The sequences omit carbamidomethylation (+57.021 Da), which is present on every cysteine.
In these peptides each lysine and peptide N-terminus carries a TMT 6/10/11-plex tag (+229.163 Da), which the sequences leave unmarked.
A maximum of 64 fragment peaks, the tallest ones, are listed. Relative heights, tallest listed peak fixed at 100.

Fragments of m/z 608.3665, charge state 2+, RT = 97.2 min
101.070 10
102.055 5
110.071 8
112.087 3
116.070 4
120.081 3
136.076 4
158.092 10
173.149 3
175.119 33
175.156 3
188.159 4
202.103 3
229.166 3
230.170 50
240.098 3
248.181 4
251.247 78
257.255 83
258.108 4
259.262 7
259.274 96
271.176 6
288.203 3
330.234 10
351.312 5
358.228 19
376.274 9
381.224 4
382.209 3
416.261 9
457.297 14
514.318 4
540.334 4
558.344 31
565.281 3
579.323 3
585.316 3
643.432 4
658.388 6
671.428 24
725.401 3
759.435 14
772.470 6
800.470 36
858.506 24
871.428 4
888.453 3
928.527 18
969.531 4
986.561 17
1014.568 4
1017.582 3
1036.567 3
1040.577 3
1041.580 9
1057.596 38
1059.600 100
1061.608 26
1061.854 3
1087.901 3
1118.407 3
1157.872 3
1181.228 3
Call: QVTLEQLR - 0.99
Mods: only the fixed ones; Precursor error: -0.1 ppm; Share of listed intensity explained: 37%; Bond coverage: 7 of 7; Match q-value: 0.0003; Source protein: Coiled-coil domain-containing protein 6 (MGAL_10B034825, A0A8B6BTM7); Location: 162-169; Taxon: Mytilus galloprovincialis; Measured neutral mass: 1214.718 Da
Assignments:
101.070 10 imm Q
102.055 5 imm E
110.071 8 ?
112.087 3 imm R-NH3
116.070 4 ?
120.081 3 ?
136.076 4 ?
158.092 10 y1-NH3
173.149 3 ?
175.119 33 y1
175.156 3 ?
188.159 4 ?
202.103 3 ?
229.166 3 ?
230.170 50 intact tag
240.098 3 ?
248.181 4 ?
251.247 78 ?
257.255 83 ?
258.108 4 ?
259.262 7 ?
259.274 96 ?
271.176 6 y2-NH3
288.203 3 y2
330.234 10 a1
351.312 5 ?
358.228 19 b1
376.274 9 ?
381.224 4 ?
382.209 3 ?
416.261 9 y3
457.297 14 b2
514.318 4 ?
540.334 4 b3-H2O
558.344 31 b3
565.281 3 ?
579.323 3 ?
585.316 3 ?
643.432 4 a4
658.388 6 y5
671.428 24 b4
725.401 3 ?
759.435 14 y6
772.470 6 a5
800.470 36 b5
858.506 24 y7
871.428 4 ?
888.453 3 ?
928.527 18 b6
969.531 4 ?
986.561 17 ?
1014.568 4 ?
1017.582 3 ?
1036.567 3 ?
1040.577 3 ?
1041.580 9 ?
1057.596 38 ?
1059.600 100 ?
1061.608 26 ?
1061.854 3 ?
1087.901 3 ?
1118.407 3 ?
1157.872 3 ?
1181.228 3 ?

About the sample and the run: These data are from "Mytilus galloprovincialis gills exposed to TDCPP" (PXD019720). The sample originates from Mytilus galloprovincialis. Sample details: run type: fraction series; material: gills; mixed conditions: control, solvent control (acetone) and TDCPP 10 µg/L at 7 and 28 days; extract: high pH reversed-phase peptide fraction; fraction: fraction 4. The sample was digested using trypsin. What were the spectra measured on? LTQ Orbitrap Elite.